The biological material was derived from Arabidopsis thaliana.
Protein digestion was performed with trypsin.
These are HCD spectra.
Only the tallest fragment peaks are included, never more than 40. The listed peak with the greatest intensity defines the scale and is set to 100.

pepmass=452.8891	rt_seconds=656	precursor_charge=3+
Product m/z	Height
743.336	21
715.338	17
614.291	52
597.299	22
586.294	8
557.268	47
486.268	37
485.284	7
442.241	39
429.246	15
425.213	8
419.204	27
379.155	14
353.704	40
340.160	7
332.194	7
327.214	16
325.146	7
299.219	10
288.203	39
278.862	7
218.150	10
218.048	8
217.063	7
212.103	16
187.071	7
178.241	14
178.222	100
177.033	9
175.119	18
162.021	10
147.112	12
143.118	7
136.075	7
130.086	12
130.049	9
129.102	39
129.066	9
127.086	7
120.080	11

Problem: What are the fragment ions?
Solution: y1 +K = 147.11, y2 +A = 218.15, y3 +N = 332.19, y4 +P = 429.25, y5 +G = 486.27, b3 +RGI = 327.21, b4 +D = 442.24, b5 +D = 557.27, b6 +G = 614.29, b7 +E = 743.34, y1-H2O = 129.10, y1-NH3 = 130.09, y6-NH3 = 597.30, b4-NH3 = 425.21, a3 = 299.22, a6 = 586.29, a7 = 715.34, int(GE) = 187.07, int(PN) = 212.10, int(GPNA) = 340.16

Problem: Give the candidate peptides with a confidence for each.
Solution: RGIDDGEQGPNAK
Reliability: very strong, 99%